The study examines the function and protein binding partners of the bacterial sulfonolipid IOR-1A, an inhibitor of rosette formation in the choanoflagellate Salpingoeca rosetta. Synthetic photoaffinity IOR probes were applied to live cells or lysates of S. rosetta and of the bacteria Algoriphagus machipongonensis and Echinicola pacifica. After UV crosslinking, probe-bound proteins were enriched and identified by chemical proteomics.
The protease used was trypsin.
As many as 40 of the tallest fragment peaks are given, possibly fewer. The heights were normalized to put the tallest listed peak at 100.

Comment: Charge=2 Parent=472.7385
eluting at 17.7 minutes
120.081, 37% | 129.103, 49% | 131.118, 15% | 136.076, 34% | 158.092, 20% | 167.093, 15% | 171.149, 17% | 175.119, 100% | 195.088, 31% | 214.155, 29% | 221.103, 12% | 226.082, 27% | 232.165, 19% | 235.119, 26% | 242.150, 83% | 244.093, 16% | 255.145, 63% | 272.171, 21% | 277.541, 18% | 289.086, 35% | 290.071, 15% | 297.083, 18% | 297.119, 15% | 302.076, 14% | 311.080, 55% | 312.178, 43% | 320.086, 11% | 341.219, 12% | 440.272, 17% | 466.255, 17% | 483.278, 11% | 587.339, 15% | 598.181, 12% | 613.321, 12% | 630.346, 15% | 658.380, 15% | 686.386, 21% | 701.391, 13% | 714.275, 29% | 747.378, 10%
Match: ENAFK(carb)HR (prob. 0.90)
Mods: carbamylation on K5
Elemental formula: C40H61N15O12
Calculated mass: 943.4624 Da
Organism: Salpingoeca rosetta
Neutral mass: 943.462 Da
Fragment assignments: [(175.119, "y1 +R"), (312.178, "y2 +H"), (483.278, "y3 +K(carb)"), (630.346, "y4 +F"), (701.391, "y5 +A"), (244.093, "b2 +EN"), (158.092, "y1-NH3"), (466.255, "y3-NH3"), (613.321, "y4-NH3"), (226.082, "b2-H2O"), (297.119, "b3-H2O"), (120.081, "immonium F")]